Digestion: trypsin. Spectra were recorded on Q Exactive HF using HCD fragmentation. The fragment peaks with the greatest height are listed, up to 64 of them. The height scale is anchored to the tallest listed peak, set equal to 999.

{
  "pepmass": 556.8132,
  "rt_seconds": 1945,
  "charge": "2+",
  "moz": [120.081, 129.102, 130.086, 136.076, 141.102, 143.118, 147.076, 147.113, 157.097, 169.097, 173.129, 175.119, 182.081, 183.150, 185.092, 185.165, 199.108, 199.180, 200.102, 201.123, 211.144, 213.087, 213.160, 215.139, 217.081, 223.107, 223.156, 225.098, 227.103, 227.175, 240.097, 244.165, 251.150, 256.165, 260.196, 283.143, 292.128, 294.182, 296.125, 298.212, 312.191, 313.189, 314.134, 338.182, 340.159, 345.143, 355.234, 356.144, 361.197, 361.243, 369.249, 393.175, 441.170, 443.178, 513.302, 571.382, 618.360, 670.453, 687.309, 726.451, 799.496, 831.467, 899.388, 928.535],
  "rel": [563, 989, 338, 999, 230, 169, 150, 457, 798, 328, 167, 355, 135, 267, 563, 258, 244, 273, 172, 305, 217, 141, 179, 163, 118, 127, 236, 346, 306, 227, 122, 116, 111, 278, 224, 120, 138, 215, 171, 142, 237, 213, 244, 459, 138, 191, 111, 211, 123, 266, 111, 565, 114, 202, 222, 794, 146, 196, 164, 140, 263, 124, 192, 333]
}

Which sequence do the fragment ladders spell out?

Precursor at m/z 556.8132 and 2+, hence neutral mass 1111.612 Da.

With water plus a proton (19.018) as the starting point, the y ladder from the C-terminus reads:
y1 147.113: +128.095 = K
y2 260.196: +113.083 = L/I
y3 361.243: +101.047 = T
y5 571.382: +210.139 = maybe L/I + P; order not shown
y6 670.453: +99.071 = V
y7 799.496: +129.043 = E
y8 928.535: +129.039 = E
Difference between MH+ and the last y ion: 184.08 = maybe P + S; order not shown

b ions read from the N-terminal end; the starting point is a proton (1.007):
b2 185.092: +184.085 = maybe P + S; order not shown
b3 314.134: +129.042 = E
b4 443.178: +129.044 = E

The steps fix [184.085]EEV[210.139]TLK, where a mass stands for residues that they leave open. Leu and Ile weigh the same, so both are written L.

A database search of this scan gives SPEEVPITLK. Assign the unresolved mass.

Gap 184.085 -> SP (184.085)
Gap 210.139 -> PI (210.137)
Calculated mass 1111.612 Da; observed 1111.612 Da.

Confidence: high, 99%
Peaks accounted for:
- y1, 147.113
- y2, 260.196
- y3, 361.243
- y5, 571.382
- y6, 670.453
- y7, 799.496
- y8, 928.535
- y9^2+, 513.302
- b2, 185.092
- b3, 314.134
- b4, 443.178
- y1-H2O, 129.102
- y1-NH3, 130.086
- b3-H2O, 296.125
- a2, 157.097
- internal-PIT-H2O, 294.182
- internal-PIT, 312.191
- internal-PEE, 356.144